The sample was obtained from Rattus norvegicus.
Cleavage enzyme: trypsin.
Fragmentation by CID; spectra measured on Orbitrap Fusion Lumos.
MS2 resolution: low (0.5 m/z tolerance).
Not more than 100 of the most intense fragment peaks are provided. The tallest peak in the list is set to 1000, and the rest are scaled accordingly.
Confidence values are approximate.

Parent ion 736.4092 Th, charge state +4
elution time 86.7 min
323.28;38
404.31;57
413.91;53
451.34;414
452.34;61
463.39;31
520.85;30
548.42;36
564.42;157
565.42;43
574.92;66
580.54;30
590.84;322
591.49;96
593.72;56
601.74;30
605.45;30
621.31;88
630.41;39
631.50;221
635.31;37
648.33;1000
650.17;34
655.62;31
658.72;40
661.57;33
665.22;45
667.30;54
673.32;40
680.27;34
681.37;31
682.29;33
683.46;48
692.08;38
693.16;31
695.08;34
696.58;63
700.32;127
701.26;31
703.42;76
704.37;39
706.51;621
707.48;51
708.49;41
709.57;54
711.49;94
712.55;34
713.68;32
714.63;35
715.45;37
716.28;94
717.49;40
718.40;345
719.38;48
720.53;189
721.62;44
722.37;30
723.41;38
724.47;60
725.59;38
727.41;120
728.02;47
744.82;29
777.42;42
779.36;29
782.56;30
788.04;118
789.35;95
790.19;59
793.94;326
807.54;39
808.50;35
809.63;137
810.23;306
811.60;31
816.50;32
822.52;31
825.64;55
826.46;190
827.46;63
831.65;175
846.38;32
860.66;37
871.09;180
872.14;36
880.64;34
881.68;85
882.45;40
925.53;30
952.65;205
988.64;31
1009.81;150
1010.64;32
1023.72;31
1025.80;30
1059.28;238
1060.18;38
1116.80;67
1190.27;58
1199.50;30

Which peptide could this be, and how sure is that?
[+304.2071]-VSEQK[+304.2071]PQATYYNVDM[+15.9949]LK[+304.2071]
Estimated confidence: almost certain

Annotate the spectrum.
404.31 -> b1, 451.34 -> y1, 452.34 -> y1 isotope, 564.42 -> y2, 565.42 -> y2 isotope, 590.84 -> b5++, 711.49 -> y3, 712.55 -> y3 isotope, 720.53 -> a4, 789.35 -> b9++, 826.46 -> y4, 827.46 -> y4 isotope, 871.09 -> b10++, 925.53 -> y5, 952.65 -> b11++, 1009.81 -> b12++, 1059.28 -> b13++

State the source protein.
SH3-containing GRB2-like protein 3-interacting protein 1 (Sgip1, P0DJJ3), residues 658 to 674 (other genes whose proteins hold it: 1).

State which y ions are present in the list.
y1, y2, y3, y4 and y5.

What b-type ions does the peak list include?
b1, b5, b9, b10, b11, b12 and b13.

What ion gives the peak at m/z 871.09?
m/z 871.09 = b10++; the first 10 residues (VSEQKPQATY), charge 2+.